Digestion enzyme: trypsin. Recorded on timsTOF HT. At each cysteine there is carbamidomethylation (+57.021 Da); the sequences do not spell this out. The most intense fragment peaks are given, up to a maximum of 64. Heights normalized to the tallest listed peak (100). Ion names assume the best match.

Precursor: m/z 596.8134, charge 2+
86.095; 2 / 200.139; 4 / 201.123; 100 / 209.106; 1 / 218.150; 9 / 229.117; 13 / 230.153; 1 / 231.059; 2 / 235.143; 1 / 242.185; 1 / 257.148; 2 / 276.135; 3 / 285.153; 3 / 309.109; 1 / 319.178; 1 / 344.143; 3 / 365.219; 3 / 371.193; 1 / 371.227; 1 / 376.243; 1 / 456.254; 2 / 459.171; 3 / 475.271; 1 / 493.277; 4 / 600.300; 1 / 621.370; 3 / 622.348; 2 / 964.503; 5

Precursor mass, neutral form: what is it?
Take the m/z, subtract 1.00728, multiply what remains by 2, and you get 1191.612 Da.

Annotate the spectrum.
imm. L/I at 86.095, y2-18 at 200.139, a2 at 201.123, y2 at 218.150, b2 at 229.117, internal-DD at 231.059, internal-LK at 242.185, internal-GAF at 276.135, b3 at 344.143, y3 at 365.219, b4 at 459.171, y5 at 493.277, y6 at 621.370, y9 at 964.503

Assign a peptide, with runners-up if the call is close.
1) N(+0.98)IDDLKGAFAK (confident)

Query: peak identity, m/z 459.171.
At m/z 459.171 the ion is b4, which denotes the first 4 residues (NIDD), charge 1+.

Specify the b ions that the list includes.
b2, b3 and b4.